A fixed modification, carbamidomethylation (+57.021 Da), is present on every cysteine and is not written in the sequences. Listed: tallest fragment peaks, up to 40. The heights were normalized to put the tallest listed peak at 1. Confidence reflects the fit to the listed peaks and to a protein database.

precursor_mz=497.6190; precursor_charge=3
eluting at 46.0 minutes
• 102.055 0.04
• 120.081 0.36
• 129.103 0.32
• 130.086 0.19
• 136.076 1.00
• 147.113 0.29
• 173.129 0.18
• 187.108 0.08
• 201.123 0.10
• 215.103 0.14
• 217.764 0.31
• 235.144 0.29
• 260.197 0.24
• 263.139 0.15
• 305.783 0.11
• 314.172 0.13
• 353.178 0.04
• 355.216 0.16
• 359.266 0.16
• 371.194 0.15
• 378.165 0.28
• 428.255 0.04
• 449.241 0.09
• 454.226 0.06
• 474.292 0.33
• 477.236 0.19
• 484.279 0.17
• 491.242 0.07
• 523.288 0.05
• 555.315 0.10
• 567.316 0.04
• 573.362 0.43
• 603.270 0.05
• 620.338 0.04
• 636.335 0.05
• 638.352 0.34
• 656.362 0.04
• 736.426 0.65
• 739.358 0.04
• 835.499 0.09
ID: [Formyl]-VKDLATVYVDVLK
Conf.: probable, 85%
Chemical formula: C69H115N15O21; Theoretical neutral mass: 1489.8392 Da; Species: Homo sapiens; Order not shown by the fragments: V1-D3
Ion assignments: 136.08: imm. Y; 736.43: y6; 573.36: y5; 638.35: b6-H2O; 474.29: y4; 129.10: y1-H2O; 235.14: int VY-CO; 147.11: y1; 378.17: int YVD; 260.20: y2; 130.09: y1-NH3; 477.24: int VYVD; 173.13: int TV-CO; 484.28: b4; 359.27: y3; 371.19: b3; 263.14: int VY; 215.10: int VD; 314.17: int VDV; 555.32: b5; 201.12: int TV; 835.50: y7; 187.11: int VD-CO; 353.18: b3-H2O; 428.26: int KDLA; 656.36: b6

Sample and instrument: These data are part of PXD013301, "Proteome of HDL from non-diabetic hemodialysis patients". The sample under study is from Homo sapiens. Sample details: material: HDL from plasma; clinical group: hemodialysis, non-diabetic. Protease: trypsin. The mass spectrometer was Q Exactive.